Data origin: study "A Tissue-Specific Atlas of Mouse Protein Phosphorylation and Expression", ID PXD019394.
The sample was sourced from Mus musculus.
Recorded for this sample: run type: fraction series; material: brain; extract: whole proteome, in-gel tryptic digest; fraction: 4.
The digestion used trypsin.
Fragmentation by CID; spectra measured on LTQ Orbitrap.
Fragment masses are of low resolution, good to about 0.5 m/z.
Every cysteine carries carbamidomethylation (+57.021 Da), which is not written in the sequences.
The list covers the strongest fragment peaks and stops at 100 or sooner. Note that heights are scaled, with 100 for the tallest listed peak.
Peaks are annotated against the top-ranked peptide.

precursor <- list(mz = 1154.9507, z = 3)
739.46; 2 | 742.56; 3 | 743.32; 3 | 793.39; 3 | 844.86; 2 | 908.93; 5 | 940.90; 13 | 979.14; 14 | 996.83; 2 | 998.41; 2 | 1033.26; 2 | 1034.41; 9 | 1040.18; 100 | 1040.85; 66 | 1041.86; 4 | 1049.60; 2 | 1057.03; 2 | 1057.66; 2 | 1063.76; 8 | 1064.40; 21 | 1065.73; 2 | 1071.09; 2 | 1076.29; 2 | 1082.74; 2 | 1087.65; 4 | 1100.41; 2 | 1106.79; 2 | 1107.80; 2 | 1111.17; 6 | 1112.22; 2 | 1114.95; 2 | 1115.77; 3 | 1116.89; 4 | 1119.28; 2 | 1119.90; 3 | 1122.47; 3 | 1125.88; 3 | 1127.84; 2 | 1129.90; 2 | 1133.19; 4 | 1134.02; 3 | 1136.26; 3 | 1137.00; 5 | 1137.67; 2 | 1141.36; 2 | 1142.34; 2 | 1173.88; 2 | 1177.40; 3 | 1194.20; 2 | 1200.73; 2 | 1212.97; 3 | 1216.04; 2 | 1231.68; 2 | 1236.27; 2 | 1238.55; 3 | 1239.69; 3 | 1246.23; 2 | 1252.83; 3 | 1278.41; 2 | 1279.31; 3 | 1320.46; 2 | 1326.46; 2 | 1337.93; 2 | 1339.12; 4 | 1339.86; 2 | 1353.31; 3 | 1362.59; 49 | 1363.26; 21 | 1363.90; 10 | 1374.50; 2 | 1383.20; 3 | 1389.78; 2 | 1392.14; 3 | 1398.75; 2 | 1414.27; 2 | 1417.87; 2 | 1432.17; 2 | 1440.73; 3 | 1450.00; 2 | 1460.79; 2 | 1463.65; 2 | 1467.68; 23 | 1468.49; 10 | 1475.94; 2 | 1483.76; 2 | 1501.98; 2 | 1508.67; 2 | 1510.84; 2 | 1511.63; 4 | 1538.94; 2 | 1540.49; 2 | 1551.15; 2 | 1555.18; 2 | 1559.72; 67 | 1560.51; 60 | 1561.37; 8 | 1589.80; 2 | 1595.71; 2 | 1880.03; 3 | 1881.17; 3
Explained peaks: none made
Peptide: unknown
Observed mass: 3461.830 Da